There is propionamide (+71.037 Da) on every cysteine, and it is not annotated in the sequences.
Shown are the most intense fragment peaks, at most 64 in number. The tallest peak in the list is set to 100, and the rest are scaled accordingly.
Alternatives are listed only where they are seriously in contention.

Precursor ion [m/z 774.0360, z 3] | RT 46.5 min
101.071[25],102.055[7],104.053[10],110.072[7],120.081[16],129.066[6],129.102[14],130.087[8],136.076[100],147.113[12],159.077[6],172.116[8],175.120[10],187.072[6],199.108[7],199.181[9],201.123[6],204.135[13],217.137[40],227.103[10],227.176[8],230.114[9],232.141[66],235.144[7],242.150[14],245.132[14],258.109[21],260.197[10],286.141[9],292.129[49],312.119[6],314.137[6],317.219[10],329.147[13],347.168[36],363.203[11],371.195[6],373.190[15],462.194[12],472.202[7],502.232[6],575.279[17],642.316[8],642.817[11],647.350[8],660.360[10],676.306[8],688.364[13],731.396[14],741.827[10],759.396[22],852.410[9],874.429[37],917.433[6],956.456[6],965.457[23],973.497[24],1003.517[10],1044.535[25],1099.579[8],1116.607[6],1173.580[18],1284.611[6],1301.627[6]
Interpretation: AGYVPESVSLEHHMFGMMLGK 90%
Modified residues: none
Calculated mass: 2319.0850 Da
Explained intensity: 36%
Bonds covered: 8 of 20
Observed mass: 2319.086 Da
Stretches of unproven order: A1-G2, P5-E6, S7-L10, E11-M18
Ion assignments:
mz,ion
101.071,a2+
102.055,imm(E)
104.053,imm(M)
110.072,imm(H)
120.081,imm(F)
129.066,b2+
129.102,y1-H2O+
130.087,y1-NH3+
136.076,imm(Y)
147.113,y1+
204.135,y2+
292.129,b3+
314.137,int PES
317.219,y3+
373.190,b4-H2O+
852.410,y15++
956.456,y17-H2O++
965.457,y17++
1003.517,b10+

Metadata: Protease: trypsin. Instrument | Q Exactive.